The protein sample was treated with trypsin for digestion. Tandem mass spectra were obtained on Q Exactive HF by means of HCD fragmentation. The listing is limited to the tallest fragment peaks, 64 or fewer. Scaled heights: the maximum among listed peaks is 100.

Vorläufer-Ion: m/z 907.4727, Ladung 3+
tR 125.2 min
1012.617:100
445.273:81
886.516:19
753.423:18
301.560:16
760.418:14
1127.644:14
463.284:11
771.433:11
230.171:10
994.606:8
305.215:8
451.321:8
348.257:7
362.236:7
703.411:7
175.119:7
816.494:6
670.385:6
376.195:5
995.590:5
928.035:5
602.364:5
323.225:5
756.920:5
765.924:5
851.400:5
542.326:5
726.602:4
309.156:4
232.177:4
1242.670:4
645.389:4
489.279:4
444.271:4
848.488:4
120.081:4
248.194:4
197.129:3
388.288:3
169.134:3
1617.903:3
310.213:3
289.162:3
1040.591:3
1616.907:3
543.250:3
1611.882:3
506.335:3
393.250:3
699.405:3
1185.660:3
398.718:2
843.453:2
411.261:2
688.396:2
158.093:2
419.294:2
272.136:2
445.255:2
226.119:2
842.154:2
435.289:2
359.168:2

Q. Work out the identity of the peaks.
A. y9 = 1012.617 | b2-H3PO4 = 445.273 | y13²⁺ = 886.516 | internal-PK[+304.2071]DD = 760.418 | y10 = 1127.644 | y9-H2O = 994.606 | whole tag = 305.215 | b1 = 362.236 | y6 = 703.411 | y1 = 175.119 | y7 = 816.494 | b4-H3PO4 = 670.385 | y3 = 376.195 | y9-NH3 = 995.590 | y14-H3PO4²⁺ = 928.035 | y5 = 602.364 | b5-H3PO4 = 851.400 | b3-H3PO4 = 542.326 | y11 = 1242.670 | internal-PK[+304.2071]D = 645.389 | y4 = 489.279 | internal-PV = 197.129 | internal-PV-CO = 169.134 | internal-PVL = 310.213 | y2 = 289.162 | y16-H3PO4²⁺ = 1040.591 | b2 = 543.250 | internal-PVLT = 411.261 | y1-NH3 = 158.093 | y2-NH3 = 272.136 | internal-PQ = 226.119 | y3-NH3 = 359.168

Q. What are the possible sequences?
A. [+304.2071]-GT[+79.9663]PQT[+79.9663]PK[+304.2071]DDPVLTLLSNR, probability 0.99

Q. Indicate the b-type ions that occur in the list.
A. b1 and b2.

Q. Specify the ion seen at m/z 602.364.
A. The ion y5 gives the peak at m/z 602.364; it corresponds to the last 5 residues (LLSNR), charge 1+.

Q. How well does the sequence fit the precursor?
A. Theoretical m/z 907.4687; mass error +4.4 ppm.